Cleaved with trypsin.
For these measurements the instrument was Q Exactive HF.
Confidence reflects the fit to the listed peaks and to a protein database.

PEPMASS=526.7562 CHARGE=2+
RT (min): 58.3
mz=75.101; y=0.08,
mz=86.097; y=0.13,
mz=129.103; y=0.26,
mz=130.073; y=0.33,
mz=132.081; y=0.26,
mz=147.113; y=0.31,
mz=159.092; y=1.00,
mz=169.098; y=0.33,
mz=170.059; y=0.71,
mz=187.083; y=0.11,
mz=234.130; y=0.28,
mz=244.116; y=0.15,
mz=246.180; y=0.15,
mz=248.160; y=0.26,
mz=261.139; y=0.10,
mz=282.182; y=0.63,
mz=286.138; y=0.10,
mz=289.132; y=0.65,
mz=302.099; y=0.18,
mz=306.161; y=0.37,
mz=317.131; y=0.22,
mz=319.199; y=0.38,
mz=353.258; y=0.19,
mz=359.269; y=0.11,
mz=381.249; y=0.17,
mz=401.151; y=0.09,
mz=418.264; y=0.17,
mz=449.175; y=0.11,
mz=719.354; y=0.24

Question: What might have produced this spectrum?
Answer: WFGEDVATK (firm, 99%)

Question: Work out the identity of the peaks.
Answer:
- Imm-W, 159.09
- y3, 319.20
- a2, 306.16
- y1, 147.11
- y1-H2O, 129.10
- y2, 248.16
- y7, 719.35
- internal GED, 302.10
- y4, 418.26
- internal DVA, 286.14

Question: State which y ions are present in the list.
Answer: y1, y2, y3, y4 and y7.

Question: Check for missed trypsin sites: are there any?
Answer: Missed cleavages: none.